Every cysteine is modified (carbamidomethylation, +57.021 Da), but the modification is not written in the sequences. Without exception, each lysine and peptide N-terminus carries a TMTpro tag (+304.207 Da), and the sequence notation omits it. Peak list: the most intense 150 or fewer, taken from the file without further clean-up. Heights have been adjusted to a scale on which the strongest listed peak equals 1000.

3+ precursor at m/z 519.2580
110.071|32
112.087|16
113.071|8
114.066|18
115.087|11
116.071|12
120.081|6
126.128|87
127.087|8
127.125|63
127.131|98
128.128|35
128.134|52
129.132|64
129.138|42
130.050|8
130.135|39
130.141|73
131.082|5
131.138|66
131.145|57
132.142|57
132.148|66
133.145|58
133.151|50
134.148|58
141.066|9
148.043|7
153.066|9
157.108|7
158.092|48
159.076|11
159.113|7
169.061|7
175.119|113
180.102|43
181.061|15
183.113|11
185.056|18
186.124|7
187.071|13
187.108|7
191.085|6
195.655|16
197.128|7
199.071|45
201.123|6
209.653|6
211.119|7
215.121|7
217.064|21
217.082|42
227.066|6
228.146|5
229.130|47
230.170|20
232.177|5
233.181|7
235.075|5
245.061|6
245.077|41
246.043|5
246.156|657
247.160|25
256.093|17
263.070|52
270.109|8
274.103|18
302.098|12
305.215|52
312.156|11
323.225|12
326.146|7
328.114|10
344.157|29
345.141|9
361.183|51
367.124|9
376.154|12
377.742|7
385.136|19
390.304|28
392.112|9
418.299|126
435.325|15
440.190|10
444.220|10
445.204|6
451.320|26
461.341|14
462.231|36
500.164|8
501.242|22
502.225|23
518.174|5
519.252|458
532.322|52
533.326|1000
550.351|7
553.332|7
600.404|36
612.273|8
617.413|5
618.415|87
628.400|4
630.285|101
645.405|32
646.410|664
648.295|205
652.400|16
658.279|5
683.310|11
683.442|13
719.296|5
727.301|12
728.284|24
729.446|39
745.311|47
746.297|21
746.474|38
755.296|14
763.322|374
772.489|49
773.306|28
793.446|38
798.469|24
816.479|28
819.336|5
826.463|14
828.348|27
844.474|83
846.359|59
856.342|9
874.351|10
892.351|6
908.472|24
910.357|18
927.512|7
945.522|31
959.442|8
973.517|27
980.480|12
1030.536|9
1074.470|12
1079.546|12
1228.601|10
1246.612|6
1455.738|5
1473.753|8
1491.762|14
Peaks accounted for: y1 +R 175.119, y2 +A 246.156, y3 +D 361.183, y4 +T 462.231, y6 +EG 648.295, y7 +D 763.322, y8 +M[Oxidation] 910.357, b1 +L 418.299, b2 +D 533.326, b3 +L 646.410, b4 +M[Oxidation] 793.446, b5 +D 908.472, y1-H2O 157.108, y1-NH3 158.092, y2-H2O 228.146, y2-NH3 229.130, y3-NH3 344.157, y4-H2O 444.220, y4-NH3 445.204, y5-H2O 501.242, y5-NH3 502.225, y6-H2O 630.285, y7-H2O 745.311, y7-NH3 746.297, y8-CH4SO 846.359, y8-H2O 892.351, y9-CH4SO 959.442, y10-CH4SO 1074.470, b3-H2O 628.400, b4-CH4SO 729.446, b5-CH4SO 844.474, b6-CH4SO 973.517, b7-CH4SO 1030.536, b9-CH4SO 1246.612, a1 390.304, a3 618.415, internal GT-CO 131.082, internal GT-H2O 141.066, internal GT 159.076, internal EG-H2O 169.061, internal EG 187.071, internal TD-H2O 199.071, internal TD 217.082, internal DE-H2O 227.066, internal M[Oxidation]D-CO 235.075, internal DE 245.077, internal GTD-H2O 256.093, internal M[Oxidation]D 263.070, internal GTD 274.103, internal DEG 302.098, internal GTDA 345.141, internal DLM[Oxidation] 376.154, internal M[Oxidation]DE 392.112, R-NH3 immonium 112.087, whole tag 305.215, tag reporter 126.128, tag reporter 127.125, tag reporter 127.131, tag reporter 128.128, tag reporter 128.134, tag reporter 129.132, tag reporter 129.138, tag reporter 130.135, tag reporter 130.141, tag reporter 131.138, tag reporter 131.145, tag reporter 132.142, tag reporter 132.148, tag reporter 133.145, tag reporter 133.151, tag reporter 134.148, y2 13C 247.160
Call: LDLM[Oxidation]DEGTDAR 99%
Mods: oxidation on M4
Chemical formula: C57[13C]7H107N15[15N]2O25S
Theoretical neutral mass: 1554.7520 Da
Share of listed intensity explained: 78%
Bond coverage: 9 of 10
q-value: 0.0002
Observed mass: 1554.752 Da

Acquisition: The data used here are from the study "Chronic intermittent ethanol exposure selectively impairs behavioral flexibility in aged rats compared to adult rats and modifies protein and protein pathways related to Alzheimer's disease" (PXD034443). The sample originates from Rattus norvegicus. The sample: material: hippocampus; time: young adult (8 weeks old at start); tmt mix: ethanol gavage and water gavage rats; fraction: 11. Protease: trypsin. Spectra from Q Exactive HF.